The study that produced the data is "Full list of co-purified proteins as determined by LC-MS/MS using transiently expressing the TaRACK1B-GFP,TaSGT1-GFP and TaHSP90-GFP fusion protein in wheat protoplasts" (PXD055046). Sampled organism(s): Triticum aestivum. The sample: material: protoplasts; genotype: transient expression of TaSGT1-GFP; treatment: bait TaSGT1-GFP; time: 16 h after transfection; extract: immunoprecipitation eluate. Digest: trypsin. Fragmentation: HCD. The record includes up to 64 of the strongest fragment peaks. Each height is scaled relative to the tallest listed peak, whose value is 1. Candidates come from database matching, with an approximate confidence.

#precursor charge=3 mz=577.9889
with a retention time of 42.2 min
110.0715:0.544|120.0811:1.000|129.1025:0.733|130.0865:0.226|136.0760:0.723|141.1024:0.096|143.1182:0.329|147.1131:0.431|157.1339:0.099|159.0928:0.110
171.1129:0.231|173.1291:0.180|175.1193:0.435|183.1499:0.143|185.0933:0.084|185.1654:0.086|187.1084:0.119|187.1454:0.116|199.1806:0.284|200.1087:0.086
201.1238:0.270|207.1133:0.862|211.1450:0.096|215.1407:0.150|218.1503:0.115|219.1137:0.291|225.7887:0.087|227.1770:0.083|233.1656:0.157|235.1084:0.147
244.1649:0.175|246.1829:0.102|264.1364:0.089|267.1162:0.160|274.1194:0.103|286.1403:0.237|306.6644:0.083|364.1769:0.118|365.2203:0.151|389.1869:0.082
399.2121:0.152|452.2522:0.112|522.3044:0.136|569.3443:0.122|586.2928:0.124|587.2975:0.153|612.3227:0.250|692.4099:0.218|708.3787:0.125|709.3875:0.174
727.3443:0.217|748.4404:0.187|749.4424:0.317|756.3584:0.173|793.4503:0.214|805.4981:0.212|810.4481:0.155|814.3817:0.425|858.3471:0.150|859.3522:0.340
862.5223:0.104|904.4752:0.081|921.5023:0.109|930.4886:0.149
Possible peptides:
- GTLHLIGLLSDGGVHSR	confident, 99%
Modified residues: none
Formula: C75H126N24O23
Precursor mass error: +1.2 ppm
Matched intensity: 22%
Bond coverage: 8 of 16
Order not shown by the fragments: G1-L5, I6-G7, G12-V14, H15-S16
Peak assignments:
imm H 110.0715
y1 175.1193
y8 814.3817
y6 612.3227
b7 692.4099
y7 727.3443
b8 805.4981
a3 244.1649
y3 399.2121
b5 522.3044
y7++ 364.1769
y3++ 200.1087
y6++ 306.6644